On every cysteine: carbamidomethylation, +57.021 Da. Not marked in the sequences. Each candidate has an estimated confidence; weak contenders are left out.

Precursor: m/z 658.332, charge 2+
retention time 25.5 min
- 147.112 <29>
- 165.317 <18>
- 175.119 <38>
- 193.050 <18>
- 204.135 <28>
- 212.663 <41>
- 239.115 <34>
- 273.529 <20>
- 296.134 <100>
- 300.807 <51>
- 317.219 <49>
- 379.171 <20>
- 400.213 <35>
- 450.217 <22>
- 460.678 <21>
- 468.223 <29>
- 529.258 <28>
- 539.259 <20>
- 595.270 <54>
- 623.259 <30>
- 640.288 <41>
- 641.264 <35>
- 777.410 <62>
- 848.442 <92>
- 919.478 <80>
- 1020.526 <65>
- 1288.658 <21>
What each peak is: y1+ +K 147.112 | y3+ +GL 317.219 | y8+ 777.410 | y9+ +A 848.442 | y10+ +A 919.478 | y11+ +T 1020.526 | b3+ +TGH 296.134 | b5+ +TA 468.223 | b6+ +A 539.259 | b4-H2O+ 379.171 | b5-H2O+ 450.217 | HT internal 239.115
Sequence: TGHTAAGTSTNGLK
Estimated probability: 90%
PTMs: none
Chemical formula: C53H90N18O21
Calculated monoisotopic mass: 1314.6528 Da
Intensity explained: 56%
Bonds covered: 6 of 13
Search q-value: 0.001
Protein match: N(4)-(Beta-N-acetylglucosaminyl)-L-asparaginase (Aga, P30919)
Protein positions: 214-227

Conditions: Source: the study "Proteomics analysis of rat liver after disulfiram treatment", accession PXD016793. The sample analysed here came from Rattus norvegicus. Sample details: strain: Sprague-Dawley; material: liver; treatment: none (standard diet alone); dose: 0 mg/kg body weight; medium: standard diet; time: 12 weeks. Peptides were produced with trypsin as the protease. Fragmentation was carried out by HCD, with Q Exactive as the instrument.